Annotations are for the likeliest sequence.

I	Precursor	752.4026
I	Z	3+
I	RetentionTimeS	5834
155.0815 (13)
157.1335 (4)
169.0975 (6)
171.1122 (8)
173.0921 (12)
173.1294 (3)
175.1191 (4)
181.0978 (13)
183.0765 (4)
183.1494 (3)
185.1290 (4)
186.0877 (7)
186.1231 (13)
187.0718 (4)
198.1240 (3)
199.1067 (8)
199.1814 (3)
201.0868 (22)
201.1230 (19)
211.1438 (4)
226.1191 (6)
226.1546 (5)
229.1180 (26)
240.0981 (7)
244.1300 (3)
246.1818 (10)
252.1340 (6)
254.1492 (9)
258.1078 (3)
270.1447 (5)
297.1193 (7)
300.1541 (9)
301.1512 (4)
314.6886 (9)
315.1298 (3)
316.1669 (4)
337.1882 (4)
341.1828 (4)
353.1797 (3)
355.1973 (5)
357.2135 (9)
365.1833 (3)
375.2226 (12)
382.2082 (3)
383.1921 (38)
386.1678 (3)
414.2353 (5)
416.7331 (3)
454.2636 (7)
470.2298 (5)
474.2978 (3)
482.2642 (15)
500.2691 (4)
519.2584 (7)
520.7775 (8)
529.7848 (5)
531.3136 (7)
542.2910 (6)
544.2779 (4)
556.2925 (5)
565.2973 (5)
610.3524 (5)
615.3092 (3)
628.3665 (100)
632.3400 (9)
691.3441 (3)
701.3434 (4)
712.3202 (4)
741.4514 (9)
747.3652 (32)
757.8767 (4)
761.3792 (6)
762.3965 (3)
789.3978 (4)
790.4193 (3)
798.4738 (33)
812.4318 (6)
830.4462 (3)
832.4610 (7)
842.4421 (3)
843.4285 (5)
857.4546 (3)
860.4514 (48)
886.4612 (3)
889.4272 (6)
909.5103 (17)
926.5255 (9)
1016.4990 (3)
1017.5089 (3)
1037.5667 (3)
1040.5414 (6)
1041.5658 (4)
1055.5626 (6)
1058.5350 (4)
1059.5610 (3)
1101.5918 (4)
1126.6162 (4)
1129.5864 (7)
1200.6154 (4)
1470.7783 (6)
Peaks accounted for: PG internal (155.0815) | GL internal (171.1122) | TA internal (173.0921) | PT-H2O internal (181.0978) | EA-H2O internal (183.0765) | IP-CO internal (183.1494) | QG internal (186.0877) | PT internal (199.1067) | EA internal (201.0868) | a2+ (201.1230) | IP internal (211.1438) | TAA-H2O internal (226.1191) | b2+ (229.1180) | EQ-H2O internal (240.0981) | TAA internal (244.1300) | y2+ (246.1818) | PTA-H2O internal (252.1340) | PGV internal (254.1492) | EQ internal (258.1078) | PTA internal (270.1447) | EQG-H2O internal (297.1193) | b3+ (300.1541) | K(+57.02)D internal (301.1512) | y6++ (314.6886) | EQG internal (315.1298) | PTAA internal (341.1828) | y3-H2O+ (357.2135) | b6-H2O++ (365.1833) | y3+ (375.2226) | PGVE internal (383.1921) | AEQG internal (386.1678) | K(+57.02)DI internal (414.2353) | y4+ (474.2978) | PGVEV internal (482.2642) | AFK(+57.02)D internal (519.2584) | b9-H2O++ (520.7775) | b9++ (529.7848) | y5+ (531.3136) | b10-H2O++ (556.2925) | b10++ (565.2973) | y6-H2O+ (610.3524) | b5-NH3+ (615.3092) | y6+ (628.3665) | b5+ (632.3400) | y7+ (741.4514) | b6+ (747.3652) | b14++ (757.8767) | y8+ (798.4738) | y16++ (812.4318) | a7+ (832.4610) | b7-H2O+ (842.4421) | b7-NH3+ (843.4285) | b7+ (860.4514) | y9-NH3+ (909.5103) | y9+ (926.5255) | y10-H2O+ (1037.5667) | b9-H2O+ (1040.5414) | y10+ (1055.5626) | b9+ (1058.5350) | a10+ (1101.5918) | y11+ (1126.6162) | b10+ (1129.5864) | b11+ (1200.6154)
Ranking:
  VEAFK(+57.02)DIPTAAEQGLPGVEVK: 0.75

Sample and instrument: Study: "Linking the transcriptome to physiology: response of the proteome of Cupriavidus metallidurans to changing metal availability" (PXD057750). Organism(s): Cupriavidus metallidurans CH34. Proteins were subjected to digestion with trypsin. How were the spectra acquired? On Orbitrap Exploris 480, using HCD.